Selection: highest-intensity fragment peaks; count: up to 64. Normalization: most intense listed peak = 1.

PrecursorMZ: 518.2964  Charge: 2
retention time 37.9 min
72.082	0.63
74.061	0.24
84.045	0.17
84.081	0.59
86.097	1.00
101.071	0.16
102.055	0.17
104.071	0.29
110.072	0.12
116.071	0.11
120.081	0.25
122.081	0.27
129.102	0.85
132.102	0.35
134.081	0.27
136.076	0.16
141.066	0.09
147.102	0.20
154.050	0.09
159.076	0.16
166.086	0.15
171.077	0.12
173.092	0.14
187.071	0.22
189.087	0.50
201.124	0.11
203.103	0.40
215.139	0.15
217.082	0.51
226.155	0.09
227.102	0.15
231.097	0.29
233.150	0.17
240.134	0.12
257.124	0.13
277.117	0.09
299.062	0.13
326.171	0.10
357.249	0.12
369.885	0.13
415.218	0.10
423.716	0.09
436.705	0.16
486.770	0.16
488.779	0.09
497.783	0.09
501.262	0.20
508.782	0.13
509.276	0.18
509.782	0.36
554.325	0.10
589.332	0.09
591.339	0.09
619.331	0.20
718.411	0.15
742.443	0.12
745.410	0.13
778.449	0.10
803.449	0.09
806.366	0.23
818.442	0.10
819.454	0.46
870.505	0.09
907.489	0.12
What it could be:
#1 KEKLATAQF, firm, 99%
Mods: none
Calculated monoisotopic mass: 1034.5760 Da
Precursor error: +2.1 ppm
Share of listed intensity explained: 27%
Bonds covered: 4 of 8
Measured neutral mass: 1034.578 Da
Stretches of unproven order: K3-A7
Fragment ions: 166.09 y1, 778.45 y7, 907.49 y8, 742.44 b7, 870.51 b8, 277.12 y2-NH3, 240.13 b2-H2O, 509.78 precursor-NH3^2, 74.06 T immonium, 84.05 E-H2O immonium, 84.08 K-NH3 immonium, 86.10 L/I immonium, 101.07 Q immonium, 102.06 E immonium, 120.08 F immonium

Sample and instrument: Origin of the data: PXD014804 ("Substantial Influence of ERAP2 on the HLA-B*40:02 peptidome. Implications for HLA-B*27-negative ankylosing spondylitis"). organism=Homo sapiens. Sample conditions: strain: HMy2.C1R transfected with HLA-B*40:02; material: B lymphoblastoid cells; extract: HLA class I-bound peptides (W6/32 immunoaffinity, acid elution). Proteolytic digestion was not part of the sample preparation. Fragment spectra were generated by HCD and measured on Q Exactive.